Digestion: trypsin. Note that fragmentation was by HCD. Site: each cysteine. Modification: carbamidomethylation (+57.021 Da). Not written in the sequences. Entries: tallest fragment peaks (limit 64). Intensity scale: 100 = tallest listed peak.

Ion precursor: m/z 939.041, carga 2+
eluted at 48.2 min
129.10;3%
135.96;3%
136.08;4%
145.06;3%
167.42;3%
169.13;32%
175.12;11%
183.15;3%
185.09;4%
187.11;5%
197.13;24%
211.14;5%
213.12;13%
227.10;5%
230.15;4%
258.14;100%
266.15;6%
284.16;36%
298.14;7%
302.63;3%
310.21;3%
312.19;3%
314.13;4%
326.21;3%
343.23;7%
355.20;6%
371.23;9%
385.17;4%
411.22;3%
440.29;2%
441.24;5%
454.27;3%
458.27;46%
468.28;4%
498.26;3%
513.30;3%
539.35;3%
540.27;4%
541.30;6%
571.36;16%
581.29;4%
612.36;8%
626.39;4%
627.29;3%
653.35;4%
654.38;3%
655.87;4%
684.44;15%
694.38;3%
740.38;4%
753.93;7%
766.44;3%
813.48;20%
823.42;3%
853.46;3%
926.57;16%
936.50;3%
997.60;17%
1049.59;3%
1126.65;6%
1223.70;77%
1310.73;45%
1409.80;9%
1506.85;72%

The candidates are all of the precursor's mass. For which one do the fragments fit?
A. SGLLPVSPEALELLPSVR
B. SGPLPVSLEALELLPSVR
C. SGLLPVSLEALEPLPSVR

Best fit: A
Count of matched b and y ions: 20 for A, 10 for B and 15 for C.

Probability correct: 0.99
Peak identities: 145.06 is b2, 169.13 is internal-PV-CO, 175.12 is y1, 183.15 is internal-LP-CO, 185.09 is internal-SP, 187.11 is internal-VS, 197.13 is internal-PV, 211.14 is internal-LP, 227.10 is internal-PE, 230.15 is a3, 258.14 is b3, 266.15 is internal-PVS-H2O, 284.16 is internal-PVS, 298.14 is internal-PEA, 310.21 is internal-LPV, 314.13 is internal-SPE, 343.23 is a4, 371.23 is b4, 385.17 is internal-SPEA, 411.22 is internal-PEAL, 441.24 is y4-NH3, 458.27 is y4, 468.28 is b5, 540.27 is internal-PEALE, 571.36 is y5, 581.29 is internal-PVSPEA, 612.36 is y11^2+, 626.39 is a7, 653.35 is internal-PEALEL, 654.38 is b7, 655.87 is y12^2+, 684.44 is y6, 753.93 is y14^2+, 813.48 is y7, 926.57 is y8, 997.60 is y9, 1126.65 is y10, 1223.70 is y11, 1310.73 is y12, 1409.80 is y13, 1506.85 is y14